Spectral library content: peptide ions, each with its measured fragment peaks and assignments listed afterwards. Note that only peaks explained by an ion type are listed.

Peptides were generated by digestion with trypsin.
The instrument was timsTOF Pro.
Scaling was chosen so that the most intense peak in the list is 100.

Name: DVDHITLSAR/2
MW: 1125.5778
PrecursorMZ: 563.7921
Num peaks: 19
253.089 7 DH internal
316.162 7 y3-NH3
333.183 8 y3
439.188 13 a4
446.272 4 y4
449.168 7 b4-H2O
456.742 29 y8(2+)
467.182 5 b4
497.272 4 y9-H2O(2+)
506.269 4 y9(2+)
530.285 8 y5-NH3
547.311 100 y5
554.781 8 parent-H2O(2+)
555.279 8 parent-NH3(2+)
580.266 4 b5
660.395 33 y6
663.309 5 b6-H2O
797.450 20 y7
912.467 4 y8
Match probability: 99%

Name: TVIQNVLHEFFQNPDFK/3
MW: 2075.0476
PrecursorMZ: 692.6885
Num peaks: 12
294.183 11 y2
409.203 8 y3
506.258 24 y4
620.292 18 y5
748.353 14 y6
817.890 21 y13(2+)
872.916 10 y14-H2O(2+)
873.416 26 y14-NH3(2+)
881.920 21 y14(2+)
929.955 9 y15-NH3(2+)
938.464 69 y15(2+)
938.968 100 y15(2+) 13C
Match probability: 90%